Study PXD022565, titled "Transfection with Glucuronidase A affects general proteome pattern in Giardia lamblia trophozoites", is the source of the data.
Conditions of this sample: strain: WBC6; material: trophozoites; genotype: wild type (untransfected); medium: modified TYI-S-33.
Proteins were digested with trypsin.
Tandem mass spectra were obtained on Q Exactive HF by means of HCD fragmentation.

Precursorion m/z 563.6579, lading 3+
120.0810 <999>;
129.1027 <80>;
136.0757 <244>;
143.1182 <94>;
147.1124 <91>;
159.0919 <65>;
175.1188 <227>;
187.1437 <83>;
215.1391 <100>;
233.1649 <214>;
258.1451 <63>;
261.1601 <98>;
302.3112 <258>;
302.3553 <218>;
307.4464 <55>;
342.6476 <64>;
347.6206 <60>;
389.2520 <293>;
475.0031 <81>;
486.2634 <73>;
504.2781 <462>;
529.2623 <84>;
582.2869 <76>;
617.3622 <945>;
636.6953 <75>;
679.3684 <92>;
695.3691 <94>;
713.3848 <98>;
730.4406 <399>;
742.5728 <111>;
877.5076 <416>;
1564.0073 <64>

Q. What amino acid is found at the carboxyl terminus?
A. Arginine, written R.

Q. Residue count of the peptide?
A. Length: 15 residues.

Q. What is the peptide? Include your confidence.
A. {"LTENALAVFIIDTLR": "99%"}

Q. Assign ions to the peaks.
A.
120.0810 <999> [imm. F];
129.1027 <80> [?];
136.0757 <244> [?];
143.1182 <94> [?];
147.1124 <91> [?];
159.0919 <65> [?];
175.1188 <227> [y1];
187.1437 <83> [a2];
215.1391 <100> [b2];
233.1649 <214> [internal-FI-CO];
258.1451 <63> [?];
261.1601 <98> [internal-FI];
302.3112 <258> [?];
302.3553 <218> [?];
307.4464 <55> [?];
342.6476 <64> [?];
347.6206 <60> [?];
389.2520 <293> [y3];
475.0031 <81> [?];
486.2634 <73> [y4-H2O];
504.2781 <462> [y4];
529.2623 <84> [b5];
582.2869 <76> [?];
617.3622 <945> [y5];
636.6953 <75> [?];
679.3684 <92> [?];
695.3691 <94> [b7-H2O];
713.3848 <98> [b7];
730.4406 <399> [y6];
742.5728 <111> [?];
877.5076 <416> [y7];
1564.0073 <64> [?]